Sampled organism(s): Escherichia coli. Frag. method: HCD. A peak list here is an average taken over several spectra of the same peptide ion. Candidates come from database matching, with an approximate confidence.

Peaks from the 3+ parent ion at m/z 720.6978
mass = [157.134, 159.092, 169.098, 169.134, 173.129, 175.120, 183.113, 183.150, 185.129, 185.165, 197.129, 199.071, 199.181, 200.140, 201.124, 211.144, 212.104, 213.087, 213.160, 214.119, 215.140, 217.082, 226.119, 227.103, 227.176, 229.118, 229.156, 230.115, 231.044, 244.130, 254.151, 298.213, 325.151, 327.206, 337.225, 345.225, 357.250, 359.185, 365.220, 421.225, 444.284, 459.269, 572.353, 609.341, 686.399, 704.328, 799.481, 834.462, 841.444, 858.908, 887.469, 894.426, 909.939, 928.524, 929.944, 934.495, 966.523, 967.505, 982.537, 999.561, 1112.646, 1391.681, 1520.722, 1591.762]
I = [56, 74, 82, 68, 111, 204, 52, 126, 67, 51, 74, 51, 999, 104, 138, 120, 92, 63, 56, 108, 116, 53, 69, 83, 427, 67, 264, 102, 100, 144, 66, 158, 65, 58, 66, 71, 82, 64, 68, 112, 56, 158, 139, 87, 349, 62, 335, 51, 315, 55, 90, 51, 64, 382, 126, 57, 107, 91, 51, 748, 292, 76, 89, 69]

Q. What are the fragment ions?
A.
175.120	y1
345.225	y3
459.269	y4
572.353	y5
686.399	y6
799.481	y7
928.524	y8
999.561	y9
1112.646	y10
1520.722	y11
1591.762	y12
227.176	b2
298.213	b3
982.537	y9-NH3
199.181	a2
157.134	internal-IA-CO
185.129	internal-IA
214.119	internal-AAA
327.206	internal-IAAA

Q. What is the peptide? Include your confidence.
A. LIAAAEAC[+305.0682]IAELNLNAVR 0.99

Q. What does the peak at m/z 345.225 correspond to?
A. The peak at m/z 345.225 is the ion y3, which here means the last 3 residues (AVR), charge 1+.

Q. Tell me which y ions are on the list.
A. y1, y3, y4, y5, y6, y7, y8, y9, y10, y11 and y12.

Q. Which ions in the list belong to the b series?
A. b2 and b3.

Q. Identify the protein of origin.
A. 5'-methylthioadenosine/S-adenosylhomocysteine nucleosidase (mtnN, P0AF12), residues 125 to 142.